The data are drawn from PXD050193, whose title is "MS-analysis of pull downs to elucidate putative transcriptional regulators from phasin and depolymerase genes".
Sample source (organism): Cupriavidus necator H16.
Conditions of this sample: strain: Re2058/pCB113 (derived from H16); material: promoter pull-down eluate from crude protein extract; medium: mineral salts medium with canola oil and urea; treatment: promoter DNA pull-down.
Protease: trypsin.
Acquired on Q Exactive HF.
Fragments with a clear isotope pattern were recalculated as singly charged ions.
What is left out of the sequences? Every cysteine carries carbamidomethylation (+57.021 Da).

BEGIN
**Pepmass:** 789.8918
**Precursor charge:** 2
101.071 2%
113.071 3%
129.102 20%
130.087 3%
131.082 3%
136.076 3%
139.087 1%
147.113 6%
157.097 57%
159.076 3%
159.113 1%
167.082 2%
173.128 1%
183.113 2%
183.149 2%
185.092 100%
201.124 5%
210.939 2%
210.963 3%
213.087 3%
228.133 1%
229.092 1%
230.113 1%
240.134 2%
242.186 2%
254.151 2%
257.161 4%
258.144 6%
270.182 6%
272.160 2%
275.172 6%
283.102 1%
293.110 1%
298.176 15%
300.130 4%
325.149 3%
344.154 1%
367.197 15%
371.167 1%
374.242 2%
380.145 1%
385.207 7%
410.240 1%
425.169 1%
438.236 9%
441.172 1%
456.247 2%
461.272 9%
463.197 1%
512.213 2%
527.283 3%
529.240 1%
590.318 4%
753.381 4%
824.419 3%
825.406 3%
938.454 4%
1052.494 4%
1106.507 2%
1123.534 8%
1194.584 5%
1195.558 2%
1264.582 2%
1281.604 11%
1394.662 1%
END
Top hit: (+26)-SAISAANNAYESVQK
Match probability: 0.90
Matched intensity: 90% | Backbone bonds with an ion: 13 of 14 | Neutral mass: 1577.769 Da
What each peak is:
185.092 → b2
157.097 → a2
129.102 → y1-H2O
367.197 → b4-H2O
298.176 → b3
1281.604 → y12
438.236 → b5-H2O
461.272 → y4
1123.534 → y10
385.207 → b4
147.113 → y1
258.144 → y2-NH3
270.182 → a3
275.172 → y2
201.124 → internal IS
1194.584 → y11
753.381 → y6
590.318 → y5
257.161 → y2-H2O
300.130 → internal ANN
1052.494 → y9
938.454 → y8
824.419 → y7
159.076 → internal SA
130.087 → y1-NH3
131.082 → internal SA-CO
527.283 → b6
136.076 → Imm-Y
374.242 → y3
254.151 → internal AIS-H2O
101.071 → Imm-Q
1264.582 → y12-NH3
272.160 → internal AIS
167.082 → b2-H2O
1106.507 → y10-NH3
456.247 → b5
183.113 → internal IS-H2O
463.197 → internal NNAY
228.133 → internal VQ
229.092 → internal NN
371.167 → internal AANN
173.128 → internal IS-CO
380.145 → internal YES
230.113 → internal SAA